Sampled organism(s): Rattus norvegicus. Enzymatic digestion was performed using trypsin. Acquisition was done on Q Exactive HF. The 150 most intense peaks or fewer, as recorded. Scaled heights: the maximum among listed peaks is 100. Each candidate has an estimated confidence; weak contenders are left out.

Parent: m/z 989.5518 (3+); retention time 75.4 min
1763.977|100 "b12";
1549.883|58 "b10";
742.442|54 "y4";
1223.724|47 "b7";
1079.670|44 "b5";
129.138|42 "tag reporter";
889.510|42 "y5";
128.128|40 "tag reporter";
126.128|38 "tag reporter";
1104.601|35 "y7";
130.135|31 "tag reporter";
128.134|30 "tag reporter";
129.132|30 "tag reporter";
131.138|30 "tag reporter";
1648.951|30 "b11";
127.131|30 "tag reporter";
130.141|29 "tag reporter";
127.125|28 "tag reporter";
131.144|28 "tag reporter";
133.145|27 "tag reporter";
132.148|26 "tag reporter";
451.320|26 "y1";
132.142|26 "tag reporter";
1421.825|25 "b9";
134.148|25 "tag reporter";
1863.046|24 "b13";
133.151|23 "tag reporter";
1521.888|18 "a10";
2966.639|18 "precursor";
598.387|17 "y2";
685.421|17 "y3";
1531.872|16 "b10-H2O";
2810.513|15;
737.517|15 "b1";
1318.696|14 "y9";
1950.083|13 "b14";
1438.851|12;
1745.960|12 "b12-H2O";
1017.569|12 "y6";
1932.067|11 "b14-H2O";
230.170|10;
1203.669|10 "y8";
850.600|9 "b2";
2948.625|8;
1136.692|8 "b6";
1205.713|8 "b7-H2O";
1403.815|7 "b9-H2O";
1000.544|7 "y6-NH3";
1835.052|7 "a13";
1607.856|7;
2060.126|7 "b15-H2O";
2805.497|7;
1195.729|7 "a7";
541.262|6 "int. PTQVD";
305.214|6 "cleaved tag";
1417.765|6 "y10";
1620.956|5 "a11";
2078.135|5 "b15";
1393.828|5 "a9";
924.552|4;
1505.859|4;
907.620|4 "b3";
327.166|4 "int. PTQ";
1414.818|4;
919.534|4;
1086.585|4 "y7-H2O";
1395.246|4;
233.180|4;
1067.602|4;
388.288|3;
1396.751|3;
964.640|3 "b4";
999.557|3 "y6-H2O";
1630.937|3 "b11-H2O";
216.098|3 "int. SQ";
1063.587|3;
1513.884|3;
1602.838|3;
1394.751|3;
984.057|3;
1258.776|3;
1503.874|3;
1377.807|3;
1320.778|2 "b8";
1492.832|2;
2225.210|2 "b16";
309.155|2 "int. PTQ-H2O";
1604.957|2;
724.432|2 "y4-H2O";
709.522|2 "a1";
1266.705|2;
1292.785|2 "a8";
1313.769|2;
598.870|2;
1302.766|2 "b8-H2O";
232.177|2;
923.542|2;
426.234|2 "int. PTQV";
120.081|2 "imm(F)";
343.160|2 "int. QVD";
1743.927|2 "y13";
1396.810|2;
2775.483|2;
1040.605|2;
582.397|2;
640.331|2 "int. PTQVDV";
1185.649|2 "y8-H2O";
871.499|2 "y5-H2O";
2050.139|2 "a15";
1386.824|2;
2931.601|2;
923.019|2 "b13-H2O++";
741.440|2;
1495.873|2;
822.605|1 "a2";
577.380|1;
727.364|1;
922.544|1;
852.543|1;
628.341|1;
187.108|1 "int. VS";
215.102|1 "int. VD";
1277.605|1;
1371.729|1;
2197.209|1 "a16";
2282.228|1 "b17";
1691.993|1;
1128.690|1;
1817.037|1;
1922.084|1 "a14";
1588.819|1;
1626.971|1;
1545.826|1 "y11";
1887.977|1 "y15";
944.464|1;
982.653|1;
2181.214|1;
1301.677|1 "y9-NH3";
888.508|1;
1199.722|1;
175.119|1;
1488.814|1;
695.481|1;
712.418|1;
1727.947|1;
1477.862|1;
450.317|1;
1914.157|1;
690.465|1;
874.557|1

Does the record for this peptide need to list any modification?
Yes, this peptide carries a TMTpro tag on the N-terminus, a TMTpro tag on K1 and a TMTpro tag on K20.

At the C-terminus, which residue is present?
K, that is, lysine.

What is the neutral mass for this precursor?
2965.634 Da, the result of (m/z minus 1.00728) times 3.

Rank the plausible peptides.
(tmtpro)-K(tmtpro)LGGDGSPTQVDVSQFGSFK(tmtpro) (99%)